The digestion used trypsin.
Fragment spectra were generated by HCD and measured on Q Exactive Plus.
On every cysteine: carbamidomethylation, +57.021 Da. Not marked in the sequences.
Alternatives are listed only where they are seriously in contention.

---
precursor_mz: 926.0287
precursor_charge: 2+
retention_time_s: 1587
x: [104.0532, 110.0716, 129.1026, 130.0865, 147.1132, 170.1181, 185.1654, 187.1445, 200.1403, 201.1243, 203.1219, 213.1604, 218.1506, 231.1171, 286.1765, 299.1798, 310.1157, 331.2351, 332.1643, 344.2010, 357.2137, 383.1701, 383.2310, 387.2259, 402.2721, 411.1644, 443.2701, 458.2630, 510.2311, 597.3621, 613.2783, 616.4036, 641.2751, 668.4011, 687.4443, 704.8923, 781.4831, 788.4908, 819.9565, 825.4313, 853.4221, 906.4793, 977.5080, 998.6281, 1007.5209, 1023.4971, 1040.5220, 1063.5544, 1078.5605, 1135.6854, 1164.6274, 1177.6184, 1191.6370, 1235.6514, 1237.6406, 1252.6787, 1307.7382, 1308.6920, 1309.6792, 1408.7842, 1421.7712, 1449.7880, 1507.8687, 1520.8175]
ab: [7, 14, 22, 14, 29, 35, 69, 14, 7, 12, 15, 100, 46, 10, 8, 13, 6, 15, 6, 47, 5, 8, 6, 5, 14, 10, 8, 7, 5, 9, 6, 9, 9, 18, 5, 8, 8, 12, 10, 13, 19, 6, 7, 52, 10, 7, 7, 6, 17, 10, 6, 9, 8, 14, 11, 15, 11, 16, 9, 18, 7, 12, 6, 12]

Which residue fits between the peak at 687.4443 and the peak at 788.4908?
The residue matching the gap of 101.0465 is threonine (T), residue mass 101.0477.

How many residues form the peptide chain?
Residue count: 17.

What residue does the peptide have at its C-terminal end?
Lysine, K.

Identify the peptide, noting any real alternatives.
VIMVTGDHPITAK(+86.04)AIAK
Reliability: fairly confident, 90%
Could also be: none close

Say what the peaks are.
imm(M) = 104.0532; imm(H) = 110.0716; y_1-H2O+ = 129.1026; y_1-NH3+ = 130.0865; y_1+ = 147.1132; a_2+ = 185.1654; y_2-H2O+ = 200.1403; y_2-NH3+ = 201.1243; internal-MV-CO = 203.1219; b_2+ = 213.1604; y_2+ = 218.1506; internal-MV = 231.1171; internal-AK(+86.04) = 286.1765; internal-GDH = 310.1157; y_3+ = 331.2351; internal-MVT = 332.1643; b_3+ = 344.2010; internal-AK(+86.04)A = 357.2137; internal-PITA = 383.2310; internal-TAK(+86.04) = 387.2259; y_4+ = 402.2721; internal-TGDH = 411.1644; b_4+ = 443.2701; internal-TAK(+86.04)A = 458.2630; internal-PITAK(+86.04) = 597.3621; y_5+ = 616.4036; internal-PITAK(+86.04)A = 668.4011; y_6+ = 687.4443; y_13++ = 704.8923; y_7+ = 788.4908; y_15++ = 819.9565; a_8+ = 825.4313; b_8+ = 853.4221; y_9+ = 998.6281; b_10+ = 1063.5544; y_10+ = 1135.6854; b_12+ = 1235.6514; y_12+ = 1307.7382; y_13+ = 1408.7842; b_13+ = 1449.7880; b_14+ = 1520.8175

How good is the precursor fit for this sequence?
With a calculated m/z of 926.0241, the error comes to +5.0 ppm.

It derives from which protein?
Sodium/potassium-transporting ATPase subunit alpha-1 (Atp1a1, Q8VDN2), residues 613 to 629 (not unique: other genes encoding it, 4).

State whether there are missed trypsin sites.
Missed sites: 0.

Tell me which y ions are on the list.
y1, y2, y3, y4, y5, y6, y7, y9, y10, y12, y13 and y15.